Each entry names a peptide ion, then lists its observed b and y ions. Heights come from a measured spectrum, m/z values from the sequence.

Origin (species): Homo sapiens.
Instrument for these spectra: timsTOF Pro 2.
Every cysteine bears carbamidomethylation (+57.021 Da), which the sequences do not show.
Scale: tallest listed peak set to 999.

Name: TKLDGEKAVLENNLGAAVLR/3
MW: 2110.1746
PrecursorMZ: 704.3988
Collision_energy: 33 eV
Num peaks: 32
288.20 348 y2
343.23 461 b3
458.26 472 b4
458.31 255 y4
464.27 483 y9(2+)
528.31 554 b10(2+)
528.79 407 y10(2+)
529.35 418 y5
585.34 386 y11(2+)
586.37 945 y6
592.83 500 b11(2+)
644.33 310 b6
649.85 271 b12(2+)
699.45 375 y7
706.87 918 b13(2+)
763.41 695 b14(2+)
772.42 391 b7
791.93 407 b15(2+)
798.96 548 y15(2+)
813.49 250 y8
827.44 407 b16(2+)
827.47 233 y16(2+)
843.46 342 b8
884.98 749 y17(2+)
927.54 244 y9
941.52 999 y18(2+)
942.53 711 b9
969.04 375 b19(2+)
1055.61 413 b10
1056.58 250 y10
1169.66 310 y11
1184.65 461 b11

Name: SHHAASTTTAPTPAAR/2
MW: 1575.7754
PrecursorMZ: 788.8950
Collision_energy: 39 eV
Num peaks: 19
225.10 999 b2
362.16 656 b3
414.25 739 y4
433.19 442 b4
504.23 359 b5
591.26 488 b6
612.35 602 y6
683.38 160 y7
784.43 663 y8
793.36 519 b8
885.48 762 y9
894.41 320 b9
965.44 671 b10
986.53 503 y10
1073.56 343 y11
1144.60 511 y12
1215.63 488 y13
1331.63 259 b14
1352.69 69 y14

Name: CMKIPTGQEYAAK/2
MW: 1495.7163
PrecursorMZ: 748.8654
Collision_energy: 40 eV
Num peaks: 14
292.08 390 b2
420.17 370 b3
452.25 344 y4
533.26 992 b4
581.29 73 y5
630.31 337 b5
766.37 384 y7
867.42 437 y8
964.47 999 y9
1045.48 404 b9
1077.56 291 y10
1205.65 476 y11
1279.58 443 b11
1350.62 139 b12

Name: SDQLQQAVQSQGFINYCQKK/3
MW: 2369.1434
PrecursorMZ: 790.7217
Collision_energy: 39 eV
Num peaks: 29
331.12 528 b3
420.71 572 y6(2+)
444.21 811 b4
477.25 854 y7(2+)
550.78 717 y8(2+)
563.30 521 y4
572.27 478 b5
579.29 470 y9(2+)
643.32 753 y10(2+)
686.84 637 y11(2+)
700.33 514 b6
726.36 413 y5
750.87 861 y12(2+)
771.36 152 b7
800.40 818 y13(2+)
835.92 775 y14(2+)
840.40 470 y6
870.43 326 b8
899.95 666 y15(2+)
953.49 405 y7
963.98 999 y16(2+)
1020.52 449 y17(2+)
1100.56 87 y8
1157.58 746 y9
1285.64 340 y10
1372.67 297 y11
1500.73 753 y12
1530.75 80 b14
1670.83 65 y14

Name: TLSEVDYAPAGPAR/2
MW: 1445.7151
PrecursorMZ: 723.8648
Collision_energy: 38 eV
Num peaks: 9
471.27 219 y5
568.32 999 y6
639.36 989 y7
645.31 645 b6
802.42 208 y8
879.41 603 b8
917.45 884 y9
1016.52 437 y10
1232.59 677 y12

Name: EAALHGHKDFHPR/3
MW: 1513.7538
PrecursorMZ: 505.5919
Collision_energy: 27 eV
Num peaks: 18
272.17 46 y2
409.23 422 y3
422.72 330 b8(2+)
468.74 463 y7(2+)
497.25 371 y8(2+)
522.27 350 b5
553.77 371 b10(2+)
556.30 62 y4
565.78 999 y9(2+)
622.33 592 y10(2+)
657.84 675 y11(2+)
671.33 345 y5
693.36 587 y12(2+)
716.35 345 b7
799.42 397 y6
936.48 247 y7
993.50 422 y8
1130.56 299 y9

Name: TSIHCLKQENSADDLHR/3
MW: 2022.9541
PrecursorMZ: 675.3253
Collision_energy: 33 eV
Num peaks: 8
425.26 999 y3
655.32 760 y5
685.33 908 b12(2+)
712.34 647 b6
861.90 102 y14(2+)
927.43 795 y8
1211.58 431 b10
1369.65 522 b12

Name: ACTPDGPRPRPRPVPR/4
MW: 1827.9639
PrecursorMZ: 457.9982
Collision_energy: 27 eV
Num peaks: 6
232.08 887 b2
333.12 999 b3
468.29 560 y4
700.41 367 y12(2+)
721.45 428 y6
748.93 775 y13(2+)